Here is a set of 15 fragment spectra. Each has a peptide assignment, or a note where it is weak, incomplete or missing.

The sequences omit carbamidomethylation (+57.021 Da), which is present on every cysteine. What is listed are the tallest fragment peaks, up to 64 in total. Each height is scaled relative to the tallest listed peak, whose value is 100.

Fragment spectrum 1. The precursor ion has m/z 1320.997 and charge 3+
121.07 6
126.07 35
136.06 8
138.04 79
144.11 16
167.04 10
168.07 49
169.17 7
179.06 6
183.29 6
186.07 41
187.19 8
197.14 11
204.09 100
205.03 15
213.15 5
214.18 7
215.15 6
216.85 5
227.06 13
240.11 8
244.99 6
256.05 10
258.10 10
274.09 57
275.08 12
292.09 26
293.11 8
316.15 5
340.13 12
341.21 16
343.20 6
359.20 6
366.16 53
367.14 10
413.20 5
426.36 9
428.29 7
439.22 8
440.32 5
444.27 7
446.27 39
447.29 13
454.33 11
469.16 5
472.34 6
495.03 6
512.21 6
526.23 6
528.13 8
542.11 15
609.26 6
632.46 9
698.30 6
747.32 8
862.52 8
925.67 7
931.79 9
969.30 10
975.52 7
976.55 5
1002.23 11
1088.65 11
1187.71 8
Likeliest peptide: none found

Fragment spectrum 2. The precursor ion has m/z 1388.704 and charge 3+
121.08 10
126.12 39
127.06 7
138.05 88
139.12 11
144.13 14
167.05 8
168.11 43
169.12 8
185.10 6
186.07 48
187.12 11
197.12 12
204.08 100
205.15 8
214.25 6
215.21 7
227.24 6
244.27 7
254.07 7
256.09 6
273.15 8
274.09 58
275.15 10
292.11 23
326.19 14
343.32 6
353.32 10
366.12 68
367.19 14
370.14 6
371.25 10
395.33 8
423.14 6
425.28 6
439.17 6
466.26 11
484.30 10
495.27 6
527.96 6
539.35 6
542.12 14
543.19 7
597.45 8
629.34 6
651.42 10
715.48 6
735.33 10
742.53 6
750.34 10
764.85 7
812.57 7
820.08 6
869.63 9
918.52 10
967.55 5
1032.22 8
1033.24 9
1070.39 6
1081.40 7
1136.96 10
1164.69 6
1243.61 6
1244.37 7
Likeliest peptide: not identified

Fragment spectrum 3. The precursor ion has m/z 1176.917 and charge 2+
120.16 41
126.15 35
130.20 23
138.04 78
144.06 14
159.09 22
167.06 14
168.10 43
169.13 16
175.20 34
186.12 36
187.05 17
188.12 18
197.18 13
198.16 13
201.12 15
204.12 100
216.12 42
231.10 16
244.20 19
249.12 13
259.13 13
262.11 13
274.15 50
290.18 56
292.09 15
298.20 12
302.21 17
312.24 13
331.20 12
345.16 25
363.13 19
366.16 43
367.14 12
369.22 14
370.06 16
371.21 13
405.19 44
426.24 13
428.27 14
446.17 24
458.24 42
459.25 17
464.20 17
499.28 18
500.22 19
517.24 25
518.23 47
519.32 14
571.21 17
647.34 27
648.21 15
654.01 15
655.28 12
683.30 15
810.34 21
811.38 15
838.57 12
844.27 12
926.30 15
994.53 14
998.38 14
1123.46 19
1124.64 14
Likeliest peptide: NTFT[Phospho]AWSDEES[Phospho]DYEIDDR
Estimated confidence: weak
Also possible: NTFTAWS[Phospho]DEES[Phospho]DYEIDDR, very weak
Organism: Homo sapiens
Fragment assignments, assuming the first:
120.16 41 immonium F
126.15 35 none
130.20 23 none
138.04 78 none
144.06 14 none
159.09 22 immonium W
167.06 14 none
168.10 43 none
169.13 16 none
175.20 34 y1
186.12 36 none
187.05 17 none
188.12 18 a2
197.18 13 none
198.16 13 b2-H2O
201.12 15 none
204.12 100 none
216.12 42 b2
231.10 16 none
244.20 19 none
249.12 13 none
259.13 13 none
262.11 13 none
274.15 50 none
290.18 56 y2
292.09 15 none
298.20 12 none
302.21 17 none
312.24 13 none
331.20 12 none
345.16 25 b3-H2O
363.13 19 b3
366.16 43 none
367.14 12 none
369.22 14 none
370.06 16 none
371.21 13 none
405.19 44 y3
426.24 13 none
428.27 14 none
446.17 24 b4-H3PO4
458.24 42 none
459.25 17 none
464.20 17 none
499.28 18 none
500.22 19 y4-H2O
517.24 25 b5-H3PO4
518.23 47 y4
519.32 14 y4 M+1
571.21 17 none
647.34 27 y5
648.21 15 none
654.01 15 none
655.28 12 none
683.30 15 none
810.34 21 y6
811.38 15 none
838.57 12 none
844.27 12 none
926.30 15 none
994.53 14 y8-H3PO4
998.38 14 none
1123.46 19 y9-H3PO4
1124.64 14 y9-H3PO4 M+1

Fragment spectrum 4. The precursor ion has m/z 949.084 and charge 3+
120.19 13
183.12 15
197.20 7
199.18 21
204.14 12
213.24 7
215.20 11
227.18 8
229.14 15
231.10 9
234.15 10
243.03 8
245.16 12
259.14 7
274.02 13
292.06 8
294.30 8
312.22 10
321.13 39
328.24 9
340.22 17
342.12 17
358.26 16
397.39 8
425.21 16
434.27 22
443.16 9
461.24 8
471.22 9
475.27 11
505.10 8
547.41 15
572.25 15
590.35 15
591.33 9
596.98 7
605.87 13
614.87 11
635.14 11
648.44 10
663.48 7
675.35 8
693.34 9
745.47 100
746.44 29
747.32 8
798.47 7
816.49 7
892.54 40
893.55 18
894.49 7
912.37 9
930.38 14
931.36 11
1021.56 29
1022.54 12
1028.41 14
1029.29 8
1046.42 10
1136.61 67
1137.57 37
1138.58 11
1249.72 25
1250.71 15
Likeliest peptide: ETETFSDS[Phospho]S[Phospho]PIEIIDEFPTLISSK
Estimated confidence: weak
Also possible: ETETFS[Phospho]DSS[Phospho]PIEIIDEFPTLISSK, very weak; ETETFS[Phospho]DS[Phospho]SPIEIIDEFPTLISSK, very weak
Organism: Homo sapiens
Fragment assignments, assuming the first:
120.19 13 immonium F
183.12 15 none
197.20 7 none
199.18 21 none
204.14 12 none
213.24 7 b2-H2O
215.20 11 none
227.18 8 none
229.14 15 none
231.10 9 b2
234.15 10 y2
243.03 8 none
245.16 12 none
259.14 7 none
274.02 13 none
292.06 8 none
294.30 8 none
312.22 10 none
321.13 39 y3
328.24 9 none
340.22 17 none
342.12 17 b3-H2O
358.26 16 none
397.39 8 none
425.21 16 none
434.27 22 y4
443.16 9 b4-H2O
461.24 8 b4
471.22 9 none
475.27 11 none
505.10 8 none
547.41 15 y5
572.25 15 none
590.35 15 b5-H2O
591.33 9 none
596.98 7 none
605.87 13 none
614.87 11 none
635.14 11 none
648.44 10 y6
663.48 7 none
675.35 8 none
693.34 9 b12-H3PO4 2+
745.47 100 y7
746.44 29 none
747.32 8 none
798.47 7 none
816.49 7 none
892.54 40 y8
893.55 18 y8 M+1
894.49 7 none
912.37 9 none
930.38 14 none
931.36 11 none
1021.56 29 y9
1022.54 12 y9 M+1
1028.41 14 none
1029.29 8 none
1046.42 10 b9-H3PO4
1136.61 67 y10
1137.57 37 y10 M+1
1138.58 11 none
1249.72 25 y11
1250.71 15 y11 M+1

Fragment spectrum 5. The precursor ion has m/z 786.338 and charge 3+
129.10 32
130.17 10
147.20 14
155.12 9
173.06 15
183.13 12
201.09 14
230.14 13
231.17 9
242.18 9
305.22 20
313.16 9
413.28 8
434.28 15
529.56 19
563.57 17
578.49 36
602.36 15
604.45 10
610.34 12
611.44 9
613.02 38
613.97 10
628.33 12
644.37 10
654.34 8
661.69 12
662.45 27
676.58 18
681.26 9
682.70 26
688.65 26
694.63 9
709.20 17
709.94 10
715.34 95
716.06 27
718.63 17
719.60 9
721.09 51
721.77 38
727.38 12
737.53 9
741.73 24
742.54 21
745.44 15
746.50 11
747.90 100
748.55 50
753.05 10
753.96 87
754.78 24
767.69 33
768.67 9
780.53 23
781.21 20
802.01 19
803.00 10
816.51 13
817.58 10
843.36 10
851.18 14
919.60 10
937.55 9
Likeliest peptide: EAETKS[Phospho]PLVS[Phospho]PSKS[Phospho]LEEGTK
Estimated confidence: moderate
Also possible: EAETKS[Phospho]PLVS[Phospho]PS[Phospho]KSLEEGTK, very weak; EAET[Phospho]KSPLVS[Phospho]PSKS[Phospho]LEEGTK, very weak
Organism: Homo sapiens
Fragment assignments, assuming the first:
129.10 32 none
130.17 10 none
147.20 14 y1
155.12 9 none
173.06 15 none
183.13 12 none
201.09 14 b2
230.14 13 none
231.17 9 none
242.18 9 none
305.22 20 y3
313.16 9 none
413.28 8 none
434.28 15 y4
529.56 19 none
563.57 17 y5
578.49 36 y10 2+
602.36 15 none
604.45 10 none
610.34 12 none
611.44 9 none
613.02 38 y11-H3PO4 2+
613.97 10 none
628.33 12 none
644.37 10 none
654.34 8 none
661.69 12 none
662.45 27 none
676.58 18 y6
681.26 9 none
682.70 26 none
688.65 26 none
694.63 9 none
709.20 17 b13-H3PO4 2+
709.94 10 none
715.34 95 none
716.06 27 none
718.63 17 none
719.60 9 none
721.09 51 none
721.77 38 none
727.38 12 none
737.53 9 none
741.73 24 none
742.54 21 none
745.44 15 none
746.50 11 none
747.90 100 none
748.55 50 none
753.05 10 none
753.96 87 precursor-H3PO4 3+
754.78 24 none
767.69 33 y14-H3PO4 2+ or y13 2+
768.67 9 none
780.53 23 none
781.21 20 none
802.01 19 none
803.00 10 none
816.51 13 y14 2+
817.58 10 none
843.36 10 y7
851.18 14 y15-H3PO4 2+
919.60 10 none
937.55 9 none

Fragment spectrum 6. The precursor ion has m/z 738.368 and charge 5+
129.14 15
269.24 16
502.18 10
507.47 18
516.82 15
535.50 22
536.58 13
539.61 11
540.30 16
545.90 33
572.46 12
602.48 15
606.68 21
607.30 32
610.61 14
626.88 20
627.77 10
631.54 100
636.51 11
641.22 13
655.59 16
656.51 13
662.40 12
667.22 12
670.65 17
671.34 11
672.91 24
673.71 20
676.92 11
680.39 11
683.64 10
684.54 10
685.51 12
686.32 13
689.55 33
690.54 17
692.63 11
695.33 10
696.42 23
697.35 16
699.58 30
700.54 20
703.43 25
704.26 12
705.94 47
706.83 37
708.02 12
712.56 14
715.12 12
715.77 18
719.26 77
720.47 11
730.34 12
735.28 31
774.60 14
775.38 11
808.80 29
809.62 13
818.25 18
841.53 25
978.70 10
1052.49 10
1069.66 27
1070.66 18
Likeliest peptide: unknown

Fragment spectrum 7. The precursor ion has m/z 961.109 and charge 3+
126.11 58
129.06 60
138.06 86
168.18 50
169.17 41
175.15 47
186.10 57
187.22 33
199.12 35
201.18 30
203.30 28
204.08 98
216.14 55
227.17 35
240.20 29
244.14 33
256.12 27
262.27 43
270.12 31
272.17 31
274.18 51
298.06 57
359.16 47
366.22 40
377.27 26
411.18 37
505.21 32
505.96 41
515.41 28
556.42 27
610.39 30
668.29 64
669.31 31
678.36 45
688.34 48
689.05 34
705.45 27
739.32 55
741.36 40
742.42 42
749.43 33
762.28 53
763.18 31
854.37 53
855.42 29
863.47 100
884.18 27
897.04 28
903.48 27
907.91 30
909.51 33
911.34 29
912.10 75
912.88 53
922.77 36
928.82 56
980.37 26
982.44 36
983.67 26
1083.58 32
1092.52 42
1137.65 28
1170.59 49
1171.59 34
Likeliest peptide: TTSKPLIS[Phospho]VTAQSSTESTQDAYQDSR
Estimated confidence: very weak
Also possible: TTSKPLISVT[Phospho]AQSSTESTQDAYQDSR, very weak; TTS[Phospho]KPLISVTAQSSTESTQDAYQDSR, very weak; TTSKPLISVTAQS[Phospho]STESTQDAYQDSR, very weak
Fragment assignments, assuming the first:
126.11 58 none
129.06 60 none
138.06 86 none
168.18 50 none
169.17 41 none
175.15 47 y1
186.10 57 none
187.22 33 none
199.12 35 none
201.18 30 none
203.30 28 b2
204.08 98 none
216.14 55 none
227.17 35 none
240.20 29 none
244.14 33 none
256.12 27 none
262.27 43 y2 or a3
270.12 31 none
272.17 31 b3-H2O
274.18 51 none
298.06 57 none
359.16 47 none
366.22 40 none
377.27 26 y3
411.18 37 none
505.21 32 y4
505.96 41 b10-H3PO4 2+
515.41 28 b5
556.42 27 none
610.39 30 b6-H2O
668.29 64 y5
669.31 31 y5 M+1
678.36 45 none
688.34 48 none
689.05 34 none
705.45 27 none
739.32 55 y6
741.36 40 b14 2+
742.42 42 none
749.43 33 none
762.28 53 none
763.18 31 none
854.37 53 y7
855.42 29 y7 M+1
863.47 100 none
884.18 27 none
897.04 28 none
903.48 27 none
907.91 30 none
909.51 33 b9-H3PO4
911.34 29 none
912.10 75 none
912.88 53 none
922.77 36 none
928.82 56 precursor-H3PO4 3+
980.37 26 none
982.44 36 y8
983.67 26 none
1083.58 32 y9
1092.52 42 none
1137.65 28 none
1170.59 49 y10
1171.59 34 y10 M+1

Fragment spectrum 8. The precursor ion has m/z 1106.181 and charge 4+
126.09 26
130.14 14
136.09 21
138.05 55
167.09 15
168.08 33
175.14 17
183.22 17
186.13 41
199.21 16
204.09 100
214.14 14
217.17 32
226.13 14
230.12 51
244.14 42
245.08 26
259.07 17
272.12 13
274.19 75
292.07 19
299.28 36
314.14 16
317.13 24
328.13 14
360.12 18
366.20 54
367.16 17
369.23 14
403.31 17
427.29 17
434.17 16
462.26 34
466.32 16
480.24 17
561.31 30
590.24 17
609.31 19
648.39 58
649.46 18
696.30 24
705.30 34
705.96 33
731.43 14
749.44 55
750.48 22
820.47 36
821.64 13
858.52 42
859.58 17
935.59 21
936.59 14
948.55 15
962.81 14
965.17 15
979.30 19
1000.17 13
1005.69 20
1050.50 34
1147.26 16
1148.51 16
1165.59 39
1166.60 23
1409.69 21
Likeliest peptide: none found

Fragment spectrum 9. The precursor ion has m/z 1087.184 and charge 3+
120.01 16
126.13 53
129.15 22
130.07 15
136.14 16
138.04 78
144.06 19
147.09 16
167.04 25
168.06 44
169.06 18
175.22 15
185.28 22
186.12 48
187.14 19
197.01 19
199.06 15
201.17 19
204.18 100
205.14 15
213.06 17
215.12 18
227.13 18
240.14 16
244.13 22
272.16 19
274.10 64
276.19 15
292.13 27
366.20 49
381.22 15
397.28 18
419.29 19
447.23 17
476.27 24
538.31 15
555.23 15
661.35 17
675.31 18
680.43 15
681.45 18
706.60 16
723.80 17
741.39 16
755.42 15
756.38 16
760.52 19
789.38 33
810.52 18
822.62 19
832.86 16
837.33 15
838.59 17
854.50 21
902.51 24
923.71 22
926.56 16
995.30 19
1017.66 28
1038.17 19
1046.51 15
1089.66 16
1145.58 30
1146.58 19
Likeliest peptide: none found

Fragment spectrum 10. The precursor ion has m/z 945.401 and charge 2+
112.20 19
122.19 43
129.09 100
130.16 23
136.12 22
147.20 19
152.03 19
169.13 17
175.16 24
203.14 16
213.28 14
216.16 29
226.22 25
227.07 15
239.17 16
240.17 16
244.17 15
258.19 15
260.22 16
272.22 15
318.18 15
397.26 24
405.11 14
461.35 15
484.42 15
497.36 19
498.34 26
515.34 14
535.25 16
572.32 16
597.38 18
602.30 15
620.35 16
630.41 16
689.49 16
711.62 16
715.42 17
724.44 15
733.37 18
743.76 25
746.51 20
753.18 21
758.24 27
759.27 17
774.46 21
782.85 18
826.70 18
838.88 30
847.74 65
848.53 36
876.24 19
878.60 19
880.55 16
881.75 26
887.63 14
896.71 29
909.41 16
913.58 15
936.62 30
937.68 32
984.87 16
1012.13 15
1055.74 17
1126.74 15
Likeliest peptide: SDDSKSS[Phospho]S[Phospho]PELVTHLK
Estimated confidence: weak
Also possible: SDDSKS[Phospho]SS[Phospho]PELVTHLK, very weak; SDDSKS[Phospho]S[Phospho]SPELVTHLK, very weak
Organism: Homo sapiens
Fragment assignments, assuming the first:
112.20 19 none
122.19 43 none
129.09 100 y1-H2O
130.16 23 none
136.12 22 none
147.20 19 y1
152.03 19 none
169.13 17 none
175.16 24 a2
203.14 16 b2
213.28 14 none
216.16 29 none
226.22 25 none
227.07 15 none
239.17 16 none
240.17 16 none
244.17 15 none
258.19 15 none
260.22 16 y2
272.22 15 none
318.18 15 b3
397.26 24 y3
405.11 14 b4
461.35 15 none
484.42 15 none
497.36 19 none
498.34 26 y4
515.34 14 b5-H2O
535.25 16 none
572.32 16 none
597.38 18 y5
602.30 15 b6-H2O
620.35 16 b6
630.41 16 none
689.49 16 b7-H3PO4
711.62 16 none
715.42 17 none
724.44 15 none
733.37 18 none
743.76 25 none
746.51 20 none
753.18 21 none
758.24 27 none
759.27 17 none
774.46 21 none
782.85 18 none
826.70 18 none
838.88 30 none
847.74 65 none
848.53 36 none
876.24 19 none
878.60 19 none
880.55 16 none
881.75 26 none
887.63 14 none
896.71 29 precursor-H3PO4 2+
909.41 16 none
913.58 15 none
936.62 30 none
937.68 32 none
984.87 16 none
1012.13 15 none
1055.74 17 none
1126.74 15 none

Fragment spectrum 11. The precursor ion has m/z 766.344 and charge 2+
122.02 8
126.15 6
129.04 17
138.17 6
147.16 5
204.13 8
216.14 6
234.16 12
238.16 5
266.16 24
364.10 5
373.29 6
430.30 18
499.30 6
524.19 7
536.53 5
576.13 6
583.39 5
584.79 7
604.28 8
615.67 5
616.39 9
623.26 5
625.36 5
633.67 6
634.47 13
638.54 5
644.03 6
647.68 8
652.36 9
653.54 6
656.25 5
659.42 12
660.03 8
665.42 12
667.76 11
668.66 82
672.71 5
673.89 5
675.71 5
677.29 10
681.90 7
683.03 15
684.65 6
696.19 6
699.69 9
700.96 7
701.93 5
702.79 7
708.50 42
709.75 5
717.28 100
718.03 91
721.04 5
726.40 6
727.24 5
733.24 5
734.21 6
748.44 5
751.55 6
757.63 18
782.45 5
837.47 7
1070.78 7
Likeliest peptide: S[Phospho]PVEEKGKS[Phospho]PVSK
Estimated confidence: very strong
Organism: Homo sapiens
Fragment assignments:
122.02 8 none
126.15 6 none
129.04 17 y1-H2O
138.17 6 none
147.16 5 y1
204.13 8 none
216.14 6 y2-H2O
234.16 12 y2
238.16 5 none
266.16 24 b3-H3PO4
364.10 5 b3
373.29 6 none
430.30 18 y4
499.30 6 y5-H3PO4
524.19 7 b5-H3PO4
536.53 5 none
576.13 6 none
583.39 5 none
584.79 7 y10 2+
604.28 8 b5-H2O
615.67 5 none
616.39 9 none
623.26 5 none
625.36 5 none
633.67 6 none
634.47 13 y11 2+
638.54 5 none
644.03 6 none
647.68 8 none
652.36 9 b6-H3PO4
653.54 6 none
656.25 5 none
659.42 12 none
660.03 8 none
665.42 12 none
667.76 11 none
668.66 82 none
672.71 5 none
673.89 5 none
675.71 5 none
677.29 10 none
681.90 7 none
683.03 15 y12 2+
684.65 6 none
696.19 6 none
699.69 9 none
700.96 7 none
701.93 5 none
702.79 7 none
708.50 42 none
709.75 5 none
717.28 100 precursor-H3PO4 2+
718.03 91 none
721.04 5 none
726.40 6 none
727.24 5 none
733.24 5 b6-NH3
734.21 6 none
748.44 5 none
751.55 6 none
757.63 18 precursor-H2O 2+
782.45 5 y7
837.47 7 b8-H3PO4
1070.78 7 y10-H3PO4

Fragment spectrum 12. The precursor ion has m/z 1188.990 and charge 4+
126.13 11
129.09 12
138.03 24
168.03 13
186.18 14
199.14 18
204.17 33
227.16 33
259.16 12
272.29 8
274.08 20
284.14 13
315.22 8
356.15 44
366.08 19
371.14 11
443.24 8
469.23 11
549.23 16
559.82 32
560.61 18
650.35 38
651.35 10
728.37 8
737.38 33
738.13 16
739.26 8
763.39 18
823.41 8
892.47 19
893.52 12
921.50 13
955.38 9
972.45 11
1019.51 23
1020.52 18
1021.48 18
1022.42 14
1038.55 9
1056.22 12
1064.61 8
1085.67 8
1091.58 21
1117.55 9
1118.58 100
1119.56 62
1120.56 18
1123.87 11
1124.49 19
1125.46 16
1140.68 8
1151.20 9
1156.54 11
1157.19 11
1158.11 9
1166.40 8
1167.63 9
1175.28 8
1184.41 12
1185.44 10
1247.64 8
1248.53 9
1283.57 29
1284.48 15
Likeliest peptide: no reliable match

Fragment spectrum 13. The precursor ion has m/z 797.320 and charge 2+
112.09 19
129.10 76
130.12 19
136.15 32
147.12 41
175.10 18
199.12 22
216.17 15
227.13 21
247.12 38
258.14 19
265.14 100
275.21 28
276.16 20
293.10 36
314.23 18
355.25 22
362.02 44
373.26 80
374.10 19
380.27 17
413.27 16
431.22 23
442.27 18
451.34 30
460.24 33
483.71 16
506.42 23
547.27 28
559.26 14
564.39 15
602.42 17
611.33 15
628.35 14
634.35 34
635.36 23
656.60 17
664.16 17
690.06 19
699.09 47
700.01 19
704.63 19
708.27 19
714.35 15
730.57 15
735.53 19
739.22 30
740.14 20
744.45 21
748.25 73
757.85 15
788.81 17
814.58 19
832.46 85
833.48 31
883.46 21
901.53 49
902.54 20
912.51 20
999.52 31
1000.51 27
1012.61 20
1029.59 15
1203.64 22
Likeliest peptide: EYSSQS[Phospho]PTSSSPEK
Estimated confidence: very strong
Organism: Homo sapiens
Fragment assignments:
112.09 19 none
129.10 76 y1-H2O
130.12 19 none
136.15 32 immonium Y
147.12 41 y1
175.10 18 none
199.12 22 none
216.17 15 none
227.13 21 none
247.12 38 none
258.14 19 y2-H2O
265.14 100 a2
275.21 28 b2-H2O
276.16 20 y2
293.10 36 b2
314.23 18 none
355.25 22 y3-H2O
362.02 44 none
373.26 80 y3
374.10 19 y3 M+1
380.27 17 b3
413.27 16 none
431.22 23 none
442.27 18 y4-H2O
451.34 30 y9-H3PO4 2+
460.24 33 y4
483.71 16 none
506.42 23 none
547.27 28 y5
559.26 14 none
564.39 15 y10 2+
602.42 17 y12-H3PO4 2+
611.33 15 none
628.35 14 none
634.35 34 y6
635.36 23 none
656.60 17 none
664.16 17 none
690.06 19 none
699.09 47 none
700.01 19 none
704.63 19 none
708.27 19 none
714.35 15 none
730.57 15 none
735.53 19 none
739.22 30 none
740.14 20 none
744.45 21 none
748.25 73 precursor-H3PO4 2+
757.85 15 none
788.81 17 none
814.58 19 none
832.46 85 y8
833.48 31 y8 M+1
883.46 21 none
901.53 49 y9-H3PO4
902.54 20 y9-H3PO4 M+1
912.51 20 none
999.52 31 y9
1000.51 27 none
1012.61 20 none
1029.59 15 y10-H3PO4
1203.64 22 y12-H3PO4

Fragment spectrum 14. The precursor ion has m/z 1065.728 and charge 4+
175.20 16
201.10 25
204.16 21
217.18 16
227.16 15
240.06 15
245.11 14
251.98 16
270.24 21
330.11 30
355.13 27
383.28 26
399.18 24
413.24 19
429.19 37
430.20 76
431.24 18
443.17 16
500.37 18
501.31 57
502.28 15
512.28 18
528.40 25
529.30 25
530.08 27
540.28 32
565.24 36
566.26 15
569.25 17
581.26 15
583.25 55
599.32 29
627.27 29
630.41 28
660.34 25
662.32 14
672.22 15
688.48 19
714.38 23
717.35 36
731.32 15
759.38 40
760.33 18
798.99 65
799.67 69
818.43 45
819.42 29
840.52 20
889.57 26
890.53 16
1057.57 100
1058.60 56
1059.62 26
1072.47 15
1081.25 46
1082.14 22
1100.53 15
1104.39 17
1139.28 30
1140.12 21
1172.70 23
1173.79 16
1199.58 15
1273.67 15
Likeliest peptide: AEEVVCAPEDVASPFPTAIPEGDTT[Phospho]PPETDPAATSEAPSAR
Estimated confidence: weak
Also possible: AEEVVCAPEDVAS[Phospho]PFPTAIPEGDTTPPETDPAATSEAPSAR, very weak; AEEVVCAPEDVASPFPTAIPEGDT[Phospho]TPPETDPAATSEAPSAR, very weak
Organism: Homo sapiens
Fragment assignments, assuming the first:
175.20 16 y1
201.10 25 b2
204.16 21 none
217.18 16 none
227.16 15 none
240.06 15 none
245.11 14 none
251.98 16 none
270.24 21 none
330.11 30 b3
355.13 27 none
383.28 26 none
399.18 24 none
413.24 19 y4-NH3
429.19 37 b4
430.20 76 y4
431.24 18 y4 M+1
443.17 16 none
500.37 18 none
501.31 57 y5
502.28 15 y5 M+1
512.28 18 none
528.40 25 b5
529.30 25 none
530.08 27 none
540.28 32 none
565.24 36 none
566.26 15 none
569.25 17 none
581.26 15 none
583.25 55 none
599.32 29 none
627.27 29 none
630.41 28 y6
660.34 25 a6
662.32 14 none
672.22 15 none
688.48 19 b6
714.38 23 none
717.35 36 y7
731.32 15 a7
759.38 40 b7
760.33 18 b7 M+1
798.99 65 y16 2+
799.67 69 none
818.43 45 y8
819.42 29 y8 M+1
840.52 20 y17-H3PO4 2+
889.57 26 y9 or y17 2+
890.53 16 none
1057.57 100 y11
1058.60 56 y11 M+1
1059.62 26 none
1072.47 15 a10
1081.25 46 none
1082.14 22 none
1100.53 15 b10
1104.39 17 none
1139.28 30 y22 2+
1140.12 21 none
1172.70 23 y12
1173.79 16 y12 M+1
1199.58 15 b11
1273.67 15 y13

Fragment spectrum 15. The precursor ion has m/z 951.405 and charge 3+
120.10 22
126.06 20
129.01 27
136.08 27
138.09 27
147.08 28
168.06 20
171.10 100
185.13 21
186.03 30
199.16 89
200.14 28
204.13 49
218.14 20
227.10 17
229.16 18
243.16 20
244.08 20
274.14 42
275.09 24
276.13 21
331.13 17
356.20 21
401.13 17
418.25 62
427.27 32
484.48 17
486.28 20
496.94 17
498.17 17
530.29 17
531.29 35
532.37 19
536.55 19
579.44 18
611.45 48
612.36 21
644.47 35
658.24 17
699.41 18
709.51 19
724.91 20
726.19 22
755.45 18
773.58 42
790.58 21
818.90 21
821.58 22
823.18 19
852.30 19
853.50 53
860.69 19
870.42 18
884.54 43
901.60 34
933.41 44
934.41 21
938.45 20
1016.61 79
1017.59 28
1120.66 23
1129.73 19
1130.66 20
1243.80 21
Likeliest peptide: unknown

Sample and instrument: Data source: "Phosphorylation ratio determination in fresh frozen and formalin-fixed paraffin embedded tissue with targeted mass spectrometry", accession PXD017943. organism=Homo sapiens. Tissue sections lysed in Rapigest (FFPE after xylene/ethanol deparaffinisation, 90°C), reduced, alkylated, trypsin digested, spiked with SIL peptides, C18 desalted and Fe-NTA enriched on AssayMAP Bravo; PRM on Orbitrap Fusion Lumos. The instrument was Orbitrap Fusion Lumos. Fragment m/z values are accurate only to about 0.5.